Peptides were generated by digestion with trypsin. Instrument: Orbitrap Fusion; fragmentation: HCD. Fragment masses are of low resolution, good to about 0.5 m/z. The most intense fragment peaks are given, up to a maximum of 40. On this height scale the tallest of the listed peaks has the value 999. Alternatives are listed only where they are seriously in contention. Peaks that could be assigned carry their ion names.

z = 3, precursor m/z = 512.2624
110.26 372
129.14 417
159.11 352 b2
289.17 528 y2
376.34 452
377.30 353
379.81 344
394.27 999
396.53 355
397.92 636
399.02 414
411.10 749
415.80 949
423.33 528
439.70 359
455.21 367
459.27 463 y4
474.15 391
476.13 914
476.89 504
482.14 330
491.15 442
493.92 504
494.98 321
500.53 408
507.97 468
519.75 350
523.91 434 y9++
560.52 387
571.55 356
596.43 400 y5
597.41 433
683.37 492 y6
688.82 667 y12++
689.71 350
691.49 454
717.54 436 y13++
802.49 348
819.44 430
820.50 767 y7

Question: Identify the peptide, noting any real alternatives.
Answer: TGDNTLIHSHGINR, 99%

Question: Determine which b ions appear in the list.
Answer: b2.

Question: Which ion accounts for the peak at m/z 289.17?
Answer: For m/z 289.17, the assignment is y2: the last 2 residues (NR), charge 1+.

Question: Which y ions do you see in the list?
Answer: y2, y4, y5, y6, y7, y9, y12 and y13.

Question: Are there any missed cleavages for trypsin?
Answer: Missed sites: 0.